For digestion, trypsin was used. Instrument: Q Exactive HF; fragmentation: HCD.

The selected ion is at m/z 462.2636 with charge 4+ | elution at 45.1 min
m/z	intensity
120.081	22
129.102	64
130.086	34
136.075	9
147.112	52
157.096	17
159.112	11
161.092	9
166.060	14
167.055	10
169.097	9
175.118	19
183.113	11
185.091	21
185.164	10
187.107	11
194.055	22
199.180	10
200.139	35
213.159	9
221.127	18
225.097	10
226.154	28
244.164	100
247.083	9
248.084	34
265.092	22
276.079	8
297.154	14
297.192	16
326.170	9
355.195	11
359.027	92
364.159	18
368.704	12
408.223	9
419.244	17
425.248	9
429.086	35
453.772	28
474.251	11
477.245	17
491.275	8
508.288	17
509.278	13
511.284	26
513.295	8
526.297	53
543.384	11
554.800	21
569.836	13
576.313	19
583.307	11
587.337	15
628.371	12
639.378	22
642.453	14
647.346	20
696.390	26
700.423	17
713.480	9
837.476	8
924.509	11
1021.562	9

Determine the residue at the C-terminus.
Lysine, written K.

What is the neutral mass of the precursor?
1845.025 Da, obtained as 4 × (m/z − 1.00728).

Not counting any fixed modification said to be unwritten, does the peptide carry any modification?
None to report.

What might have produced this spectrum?
KPAQTLVSPSHLLTEPK
Est. probability: 99%
Next best: none close

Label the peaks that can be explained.
147.11,y1
244.16,y2
187.11,y3++
474.25,y4
587.34,y5
700.42,y6
837.48,y7
419.24,y7++
924.51,y8
1021.56,y9
511.28,y9++
554.80,y10++
226.15,b2
297.19,b3
425.25,b4
526.30,b5
639.38,b6
129.10,y1-H2O
130.09,y1-NH3
355.20,y3-H2O
408.22,b4-NH3
508.29,b5-H2O
297.15,int. PAQ

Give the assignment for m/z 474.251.
The peak at m/z 474.251 belongs to y4, i.e. the last 4 residues (TEPK), charge 1+.

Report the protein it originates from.
Coiled-coil and C2 domain-containing protein 1B (Cc2d1b, Q8BRN9), residues 495 to 511.

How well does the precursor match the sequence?
theoretical_mz=462.2663; error=-5.8 ppm.

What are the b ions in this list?
b2, b3, b4, b5 and b6.